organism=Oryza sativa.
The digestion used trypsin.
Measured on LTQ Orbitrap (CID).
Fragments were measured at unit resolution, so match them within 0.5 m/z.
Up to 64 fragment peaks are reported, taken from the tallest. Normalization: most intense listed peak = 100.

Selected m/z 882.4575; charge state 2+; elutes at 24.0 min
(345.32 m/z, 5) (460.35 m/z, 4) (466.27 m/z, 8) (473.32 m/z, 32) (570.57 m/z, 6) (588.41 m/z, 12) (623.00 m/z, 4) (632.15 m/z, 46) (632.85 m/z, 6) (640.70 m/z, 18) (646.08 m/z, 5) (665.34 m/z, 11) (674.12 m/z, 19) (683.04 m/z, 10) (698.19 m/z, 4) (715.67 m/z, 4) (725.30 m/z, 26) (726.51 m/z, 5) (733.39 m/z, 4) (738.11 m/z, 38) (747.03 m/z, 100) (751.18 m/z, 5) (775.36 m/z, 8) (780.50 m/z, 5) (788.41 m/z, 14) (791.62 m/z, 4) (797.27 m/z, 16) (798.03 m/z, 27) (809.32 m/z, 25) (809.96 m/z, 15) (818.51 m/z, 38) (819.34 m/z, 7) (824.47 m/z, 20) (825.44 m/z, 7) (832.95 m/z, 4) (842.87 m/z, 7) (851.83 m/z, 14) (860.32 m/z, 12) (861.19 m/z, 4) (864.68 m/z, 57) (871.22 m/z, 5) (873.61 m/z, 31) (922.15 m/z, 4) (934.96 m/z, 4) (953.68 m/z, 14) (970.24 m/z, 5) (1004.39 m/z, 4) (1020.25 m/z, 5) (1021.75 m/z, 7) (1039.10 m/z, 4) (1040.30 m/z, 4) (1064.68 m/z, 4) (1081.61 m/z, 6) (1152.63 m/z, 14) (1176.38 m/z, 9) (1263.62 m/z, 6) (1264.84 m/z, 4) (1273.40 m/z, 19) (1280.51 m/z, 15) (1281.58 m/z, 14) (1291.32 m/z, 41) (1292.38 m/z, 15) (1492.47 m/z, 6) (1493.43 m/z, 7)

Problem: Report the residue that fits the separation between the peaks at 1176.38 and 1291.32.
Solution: Gap 114.94: aspartate (D), residue mass 115.03.

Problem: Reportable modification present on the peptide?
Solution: Modifications to report: none.

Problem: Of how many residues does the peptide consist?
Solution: The peptide has 16 residues.

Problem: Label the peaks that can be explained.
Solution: 473.32 (y4), 588.41 (y5), 725.30 (y6), 824.47 (y7), 953.68 (y8), 1081.61 (y9), 1152.63 (y10), 1280.51 (y11), 640.70 (y11^2), 747.03 (y13^2), 797.27 (y14^2), 832.95 (y15^2), 683.04 (b7), 1176.38 (b11), 1291.32 (b12), 809.32 (b15^2), 1064.68 (y9-NH3), 738.11 (y13-H2O^2), 788.41 (y14-H2O^2), 466.27 (b5-H2O), 665.34 (b7-H2O), 1273.40 (b12-H2O), 873.61 (precursor-H2O^2), 825.44 (y7 M+1), 1281.58 (y11 M+1), 1292.38 (b12 M+1)

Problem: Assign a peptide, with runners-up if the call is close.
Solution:
#1 VATPDQAQEVHDGLRK, very strong, 99%

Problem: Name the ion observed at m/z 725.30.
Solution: m/z 725.30 is y6: the last 6 residues (HDGLRK), charge 1+.

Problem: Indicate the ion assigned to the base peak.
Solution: Peak at m/z 747.03, assigned y13^2: the last 13 residues (PDQAQEVHDGLRK), charge 2+.